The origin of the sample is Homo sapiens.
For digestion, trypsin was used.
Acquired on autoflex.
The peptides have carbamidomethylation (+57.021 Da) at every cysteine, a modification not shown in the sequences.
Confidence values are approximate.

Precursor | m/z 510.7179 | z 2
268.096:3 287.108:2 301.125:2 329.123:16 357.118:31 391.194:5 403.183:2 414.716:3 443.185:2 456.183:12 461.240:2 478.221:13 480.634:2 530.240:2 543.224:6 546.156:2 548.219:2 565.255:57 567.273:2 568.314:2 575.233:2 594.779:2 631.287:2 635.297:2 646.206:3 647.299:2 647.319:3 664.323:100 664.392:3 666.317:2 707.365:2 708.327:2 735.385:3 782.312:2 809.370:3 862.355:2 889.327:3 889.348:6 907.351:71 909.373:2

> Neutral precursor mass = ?
With 1.00728 as the proton mass, (m/z − 1.00728) × 2 = 1019.421 Da.

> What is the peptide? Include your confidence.
LY[+79.9663]VSSESR
Estimated probability: 99%

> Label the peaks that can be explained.
664.323: y6
907.351: y7
565.255: y5
357.118: b2
329.123: a2
478.221: y4
456.183: b3
543.224: b4
889.348: y7-18
391.194: y3
403.183: int. VSSE
548.219: y5-17
647.299: y6-17

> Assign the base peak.
Ion: y6. m/z: 664.323. Corresponds to the last 6 residues (VSSESR), charge 1+.

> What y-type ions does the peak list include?
y3, y4, y5, y6 and y7.